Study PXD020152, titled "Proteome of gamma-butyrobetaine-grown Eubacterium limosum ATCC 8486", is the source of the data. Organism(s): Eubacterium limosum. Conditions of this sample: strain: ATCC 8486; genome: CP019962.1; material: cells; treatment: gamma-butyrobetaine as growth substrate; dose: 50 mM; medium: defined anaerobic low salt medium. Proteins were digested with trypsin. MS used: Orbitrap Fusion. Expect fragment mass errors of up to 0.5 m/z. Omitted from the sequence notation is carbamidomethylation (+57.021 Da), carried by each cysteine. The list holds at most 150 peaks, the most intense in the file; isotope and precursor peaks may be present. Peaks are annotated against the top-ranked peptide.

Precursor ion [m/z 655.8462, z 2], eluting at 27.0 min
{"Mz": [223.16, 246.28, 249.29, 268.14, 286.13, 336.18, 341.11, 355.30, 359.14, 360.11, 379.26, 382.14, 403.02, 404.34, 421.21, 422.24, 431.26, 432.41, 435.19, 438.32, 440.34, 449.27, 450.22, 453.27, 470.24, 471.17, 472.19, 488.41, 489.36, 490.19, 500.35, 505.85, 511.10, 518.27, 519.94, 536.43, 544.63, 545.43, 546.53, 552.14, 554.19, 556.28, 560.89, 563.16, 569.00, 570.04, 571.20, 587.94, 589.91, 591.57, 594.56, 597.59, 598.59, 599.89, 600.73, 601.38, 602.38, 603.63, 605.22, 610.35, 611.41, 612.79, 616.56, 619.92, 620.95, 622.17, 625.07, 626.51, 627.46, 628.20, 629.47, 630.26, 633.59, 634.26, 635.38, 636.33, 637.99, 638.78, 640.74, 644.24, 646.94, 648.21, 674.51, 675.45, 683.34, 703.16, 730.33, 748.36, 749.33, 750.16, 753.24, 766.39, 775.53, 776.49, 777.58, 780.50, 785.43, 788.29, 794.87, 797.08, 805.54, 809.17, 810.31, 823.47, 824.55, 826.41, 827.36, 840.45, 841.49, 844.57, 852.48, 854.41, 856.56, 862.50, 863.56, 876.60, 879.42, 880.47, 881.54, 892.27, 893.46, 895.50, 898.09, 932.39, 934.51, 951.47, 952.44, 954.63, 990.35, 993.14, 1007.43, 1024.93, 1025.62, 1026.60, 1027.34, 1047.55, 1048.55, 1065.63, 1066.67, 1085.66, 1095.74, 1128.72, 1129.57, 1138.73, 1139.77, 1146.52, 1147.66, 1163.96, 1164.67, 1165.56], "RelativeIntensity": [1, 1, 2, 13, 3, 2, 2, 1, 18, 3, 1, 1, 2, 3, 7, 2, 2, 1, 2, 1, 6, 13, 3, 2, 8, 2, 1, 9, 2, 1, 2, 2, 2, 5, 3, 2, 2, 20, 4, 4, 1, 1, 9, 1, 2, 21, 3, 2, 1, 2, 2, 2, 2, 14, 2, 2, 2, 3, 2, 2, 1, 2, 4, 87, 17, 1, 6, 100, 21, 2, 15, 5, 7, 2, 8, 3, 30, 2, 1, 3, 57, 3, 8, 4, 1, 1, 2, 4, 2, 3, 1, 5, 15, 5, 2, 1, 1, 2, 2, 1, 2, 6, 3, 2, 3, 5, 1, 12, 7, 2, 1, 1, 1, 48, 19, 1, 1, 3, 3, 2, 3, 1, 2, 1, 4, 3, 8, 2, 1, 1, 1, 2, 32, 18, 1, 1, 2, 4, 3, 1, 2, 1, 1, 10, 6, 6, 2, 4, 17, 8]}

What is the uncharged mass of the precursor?
The value is 1309.678 Da, the product of (m/z − 1.00728) and 2.

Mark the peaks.
488.41 = y4, 545.43 = y5 +G, 674.51 = y6 +E, 775.53 = y7 +T, 862.50 = y8 +S, 1025.62 = y9 +Y, 1138.73 = y10 +L, 570.04 = y10(2+), 449.27 = b4, 536.43 = b5 +S, 766.39 = b7 +TE, 952.44 = b9 +GE, 1065.63 = b10 +L, 1164.67 = b11 +V, 560.89 = y10-H2O(2+), 268.14 = b3-H2O, 518.27 = b5-H2O, 748.36 = b7-H2O, 934.51 = b9-H2O, 646.94 = prec-H2O(2+), 450.22 = b4 iso1, 489.36 = y4 iso1, 546.53 = y5 iso1, 675.45 = y6 iso1, 749.33 = b7-H2O iso1, 776.49 = y7 iso1, 863.56 = y8 iso1, 1026.60 = y9 iso1, 1066.67 = b10 iso1, 1139.77 = y10 iso1, 1165.56 = b11 iso1

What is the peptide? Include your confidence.
ATLYSTEGELVK
Est. probability: 99%
Other candidates: none found